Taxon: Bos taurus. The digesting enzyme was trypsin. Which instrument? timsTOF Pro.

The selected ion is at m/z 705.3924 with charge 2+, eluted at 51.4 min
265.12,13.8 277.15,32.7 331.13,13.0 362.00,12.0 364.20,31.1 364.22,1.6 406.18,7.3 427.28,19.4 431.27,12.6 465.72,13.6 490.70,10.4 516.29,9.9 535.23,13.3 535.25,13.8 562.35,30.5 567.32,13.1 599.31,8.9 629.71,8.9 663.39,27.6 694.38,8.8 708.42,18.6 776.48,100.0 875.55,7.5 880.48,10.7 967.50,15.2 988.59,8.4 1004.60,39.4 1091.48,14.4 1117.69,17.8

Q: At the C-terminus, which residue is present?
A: K, lysine.

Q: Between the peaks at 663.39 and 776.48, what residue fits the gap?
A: A gap of 113.09 fits leucine or isoleucine (L/I), residue mass 113.08.

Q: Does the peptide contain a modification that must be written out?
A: No, none.

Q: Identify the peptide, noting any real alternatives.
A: EYIEVITSSIKK
Reliability: very strong, 99%

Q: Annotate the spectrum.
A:
y5 562.35
y6 +T 663.39
y7 +I 776.48
y8 +V 875.55
y9 +E 1004.60
y10 +I 1117.69
b4 535.23
a2 265.12
int(YI) 277.15